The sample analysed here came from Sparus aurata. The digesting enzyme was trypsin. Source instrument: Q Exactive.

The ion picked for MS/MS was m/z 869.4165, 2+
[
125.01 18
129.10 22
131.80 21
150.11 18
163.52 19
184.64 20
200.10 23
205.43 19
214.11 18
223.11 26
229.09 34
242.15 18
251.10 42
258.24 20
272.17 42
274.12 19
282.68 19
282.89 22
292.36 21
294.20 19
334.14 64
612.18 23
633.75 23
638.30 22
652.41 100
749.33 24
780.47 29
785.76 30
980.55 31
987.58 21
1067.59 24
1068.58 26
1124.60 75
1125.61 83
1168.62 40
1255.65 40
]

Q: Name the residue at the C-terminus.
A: That is arginine (R).

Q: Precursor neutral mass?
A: It is 1736.818 Da, since (m/z − 1.00728) × 2 gives that value.

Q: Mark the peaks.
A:
- a(2), 223.11
- b(2), 251.10
- y(2), 272.17
- b(3)-H2O, 334.14
- y(6), 652.41
- y(7), 780.47
- y(9), 980.55
- y(10), 1067.59
- y(11), 1124.60
- y(11) isotope, 1125.61
- y(12), 1255.65

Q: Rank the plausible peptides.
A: SYTMMGSAEQPGLIPR
Chance of being right: 99%

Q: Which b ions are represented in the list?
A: b2.

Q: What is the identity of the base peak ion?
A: The peak at m/z 652.41 belongs to y(6), i.e. the last 6 residues (PGLIPR), charge 1+.

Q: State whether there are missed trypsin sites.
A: No missed sites.

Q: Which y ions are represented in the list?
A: y2, y6, y7, y9, y10, y11 and y12.